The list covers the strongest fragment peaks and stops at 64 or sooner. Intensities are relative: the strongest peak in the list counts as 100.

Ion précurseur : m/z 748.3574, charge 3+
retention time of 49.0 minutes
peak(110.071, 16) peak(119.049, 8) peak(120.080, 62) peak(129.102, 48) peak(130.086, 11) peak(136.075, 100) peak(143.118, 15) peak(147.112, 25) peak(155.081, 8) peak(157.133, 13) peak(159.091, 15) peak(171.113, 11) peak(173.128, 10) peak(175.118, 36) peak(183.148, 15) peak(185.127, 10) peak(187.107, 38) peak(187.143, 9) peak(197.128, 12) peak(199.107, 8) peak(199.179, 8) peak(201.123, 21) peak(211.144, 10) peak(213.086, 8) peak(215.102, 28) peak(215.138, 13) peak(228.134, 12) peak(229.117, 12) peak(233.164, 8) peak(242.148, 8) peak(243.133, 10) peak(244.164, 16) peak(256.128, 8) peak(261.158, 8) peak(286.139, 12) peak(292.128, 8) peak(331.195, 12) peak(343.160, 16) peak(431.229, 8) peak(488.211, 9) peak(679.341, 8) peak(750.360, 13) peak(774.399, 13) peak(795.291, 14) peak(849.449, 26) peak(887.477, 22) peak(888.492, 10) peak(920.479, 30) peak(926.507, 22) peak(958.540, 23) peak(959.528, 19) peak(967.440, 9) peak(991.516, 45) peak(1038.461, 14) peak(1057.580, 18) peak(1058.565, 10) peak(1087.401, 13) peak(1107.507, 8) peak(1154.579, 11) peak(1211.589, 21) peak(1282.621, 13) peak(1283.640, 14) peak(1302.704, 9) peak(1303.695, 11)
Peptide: QM[Oxidation]FDAEGYEVVAINDLTSPK [high, 90%]
Modifications: oxidation on M2; Chemical formula: C98H151N23O35S; Calculated mass: 2242.0464 Da; Precursor mass error: +1.8 ppm; Intensity explained: 32%; Cleavages seen: 8 of 19; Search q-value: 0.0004; Precursor neutral mass: 2242.050 Da; Residues the ladder does not order: Q1-G7, Y8-E9, V11-A12, N14-T17
Fragment annotation:
peak(110.071, 16) [unassigned] peak(119.049, 8) [unassigned] peak(120.080, 62) [imm F] peak(129.102, 48) [y1-H2O] peak(130.086, 11) [y1-NH3] peak(136.075, 100) [imm Y] peak(143.118, 15) [unassigned] peak(147.112, 25) [y1] peak(155.081, 8) [unassigned] peak(157.133, 13) [unassigned] peak(159.091, 15) [unassigned] peak(171.113, 11) [unassigned] peak(173.128, 10) [unassigned] peak(175.118, 36) [unassigned] peak(183.148, 15) [unassigned] peak(185.127, 10) [unassigned] peak(187.107, 38) [unassigned] peak(187.143, 9) [unassigned] peak(197.128, 12) [unassigned] peak(199.107, 8) [unassigned] peak(199.179, 8) [unassigned] peak(201.123, 21) [unassigned] peak(211.144, 10) [unassigned] peak(213.086, 8) [unassigned] peak(215.102, 28) [unassigned] peak(215.138, 13) [unassigned] peak(228.134, 12) [unassigned] peak(229.117, 12) [unassigned] peak(233.164, 8) [unassigned] peak(242.148, 8) [unassigned] peak(243.133, 10) [unassigned] peak(244.164, 16) [y2] peak(256.128, 8) [unassigned] peak(261.158, 8) [unassigned] peak(286.139, 12) [unassigned] peak(292.128, 8) [unassigned] peak(331.195, 12) [y3] peak(343.160, 16) [unassigned] peak(431.229, 8) [unassigned] peak(488.211, 9) [unassigned] peak(679.341, 8) [unassigned] peak(750.360, 13) [unassigned] peak(774.399, 13) [y7] peak(795.291, 14) [b7] peak(849.449, 26) [unassigned] peak(887.477, 22) [y8] peak(888.492, 10) [unassigned] peak(920.479, 30) [unassigned] peak(926.507, 22) [unassigned] peak(958.540, 23) [unassigned] peak(959.528, 19) [unassigned] peak(967.440, 9) [unassigned] peak(991.516, 45) [unassigned] peak(1038.461, 14) [unassigned] peak(1057.580, 18) [y10] peak(1058.565, 10) [unassigned] peak(1087.401, 13) [b9] peak(1107.507, 8) [unassigned] peak(1154.579, 11) [unassigned] peak(1211.589, 21) [unassigned] peak(1282.621, 13) [unassigned] peak(1283.640, 14) [unassigned] peak(1302.704, 9) [unassigned] peak(1303.695, 11) [unassigned]
Likely interfering peptide: DVAGYAAGLELFDR, charge 2, m/z 748.87; its peaks: y1 175.118, b2 215.102, b3 286.139, b4 343.160, y5 679.341, y8 920.479, y9 991.516, y10 1154.579

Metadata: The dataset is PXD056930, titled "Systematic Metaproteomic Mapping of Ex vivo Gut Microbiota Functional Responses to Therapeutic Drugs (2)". Conditions of this sample: organism: human gut metagenome; material: feces (ex vivo cultured gut microbiota). Enzymatic digestion was performed using trypsin. Acquisition details: instrument Orbitrap Exploris 480, fragmentation HCD.